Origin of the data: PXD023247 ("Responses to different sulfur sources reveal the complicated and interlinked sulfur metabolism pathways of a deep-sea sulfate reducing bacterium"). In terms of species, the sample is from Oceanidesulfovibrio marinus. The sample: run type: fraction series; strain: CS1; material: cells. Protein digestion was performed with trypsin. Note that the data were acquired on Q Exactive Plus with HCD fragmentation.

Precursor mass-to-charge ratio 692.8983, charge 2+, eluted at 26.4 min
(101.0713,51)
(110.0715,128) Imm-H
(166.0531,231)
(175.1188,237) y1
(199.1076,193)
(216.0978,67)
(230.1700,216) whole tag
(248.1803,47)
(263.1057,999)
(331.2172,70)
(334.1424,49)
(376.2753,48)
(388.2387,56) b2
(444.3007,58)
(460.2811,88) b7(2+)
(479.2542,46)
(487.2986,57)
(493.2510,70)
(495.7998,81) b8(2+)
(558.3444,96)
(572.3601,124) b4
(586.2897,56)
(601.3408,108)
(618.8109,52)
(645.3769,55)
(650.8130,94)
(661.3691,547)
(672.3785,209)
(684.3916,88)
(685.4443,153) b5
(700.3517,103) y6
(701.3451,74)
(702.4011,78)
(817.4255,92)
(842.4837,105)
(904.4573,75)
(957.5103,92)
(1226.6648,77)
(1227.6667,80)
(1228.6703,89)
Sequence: [+229.1629]-GTLALPHAYGR
Assignment confidence: 0.55
Not ruled out: [+229.1629]-GTIALPHAYGR (0.45)